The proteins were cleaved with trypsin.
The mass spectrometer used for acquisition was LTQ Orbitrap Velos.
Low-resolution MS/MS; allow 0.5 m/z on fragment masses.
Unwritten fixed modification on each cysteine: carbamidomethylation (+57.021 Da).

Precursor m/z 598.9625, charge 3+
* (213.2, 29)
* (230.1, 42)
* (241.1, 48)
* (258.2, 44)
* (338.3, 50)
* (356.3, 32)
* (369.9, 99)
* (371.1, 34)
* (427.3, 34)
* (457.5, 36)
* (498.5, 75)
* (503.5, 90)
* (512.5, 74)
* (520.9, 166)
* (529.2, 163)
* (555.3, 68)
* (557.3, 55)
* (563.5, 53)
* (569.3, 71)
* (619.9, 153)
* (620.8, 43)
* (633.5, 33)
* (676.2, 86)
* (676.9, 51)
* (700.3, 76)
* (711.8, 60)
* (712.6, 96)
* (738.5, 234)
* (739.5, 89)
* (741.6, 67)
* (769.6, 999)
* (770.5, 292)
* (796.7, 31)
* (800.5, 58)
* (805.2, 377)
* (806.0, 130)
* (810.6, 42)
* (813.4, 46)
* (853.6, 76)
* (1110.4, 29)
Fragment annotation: 230.1 a2; 258.2 b2; 369.9 y6^2+; 512.5 y4; 529.2 b9^2+ or a5; 557.3 b5; 619.9 y10^2+; 633.5 b11-H2O^2+; 676.2 y11^2+; 711.8 y12^2+; 738.5 y6; 739.5 y6 isotope; 769.6 y13^2+; 805.2 y14^2+; 813.4 b7; 853.6 y7; 1110.4 y9
Sequence: WADAIKQEDPEFFAK
Chance of being right: 99%
Modified residues: none
Elemental formula: C84H119N19O25
Calculated mass: 1793.8625 Da
Cleavages seen: 10 of 14
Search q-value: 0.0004
Precursor neutral mass: 1793.866 Da
Residues whose order the peaks leave open: P10-E11, F12-K15